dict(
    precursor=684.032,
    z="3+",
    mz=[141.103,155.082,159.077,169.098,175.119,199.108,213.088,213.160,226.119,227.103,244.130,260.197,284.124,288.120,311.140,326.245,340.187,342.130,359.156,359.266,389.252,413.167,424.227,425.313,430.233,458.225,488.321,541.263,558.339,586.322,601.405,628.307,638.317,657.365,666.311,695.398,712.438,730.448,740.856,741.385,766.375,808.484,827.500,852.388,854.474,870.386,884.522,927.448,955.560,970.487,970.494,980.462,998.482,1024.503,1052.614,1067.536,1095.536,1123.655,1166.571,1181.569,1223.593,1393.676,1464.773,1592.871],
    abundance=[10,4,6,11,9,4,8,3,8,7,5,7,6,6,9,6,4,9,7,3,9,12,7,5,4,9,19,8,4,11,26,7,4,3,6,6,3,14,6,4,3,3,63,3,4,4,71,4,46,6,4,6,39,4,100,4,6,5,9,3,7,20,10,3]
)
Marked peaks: 141.103 [internal AP-28], 155.082 [internal GP], 169.098 [internal AP], 175.119 [y1], 213.088 [internal PD], 213.160 [internal LV], 226.119 [b2-18], 227.103 [b2-17], 244.130 [b2], 284.124 [internal GPE], 340.187 [internal PEL], 342.130 [b3-17], 359.156 [b3], 389.252 [y3], 413.167 [internal PDEA], 430.233 [a4], 458.225 [b4], 488.321 [y4], 586.322 [b5], 601.405 [y5], 712.438 [y6-18], 730.448 [y6], 827.500 [y7], 884.522 [y8], 927.448 [b8], 955.560 [y9], 970.487 [a9], 980.462 [b9-18], 998.482 [b9], 1052.614 [y10], 1067.536 [a10], 1095.536 [b10], 1123.655 [y11], 1166.571 [b11], 1223.593 [b12], 1464.773 [y14], 1592.871 [y15]
Assignment: KDDVKPDEAPAGPELVTLR, very high, 99%
Theoretical neutral mass: 2049.0742 Da; Matched intensity: 80%; Backbone bonds with an ion: 14 of 18; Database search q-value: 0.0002; From protein: Multifunctional 2-oxoglutarate metabolism enzyme (kgd, A0ABY3YYC2); Protein's organism: Streptomyces rimosus; Neutral mass: 2049.074 Da; Residues whose order the peaks leave open: K1-D2, P6-E8, T17-L18

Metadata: Sampled organism(s): Streptomyces rimosus subsp. rimosus. Conditions of this sample: material: cells. The proteins were cleaved with trypsin. Run on Q Exactive HF. The software merged each recognised isotope cluster into one peak at charge 1.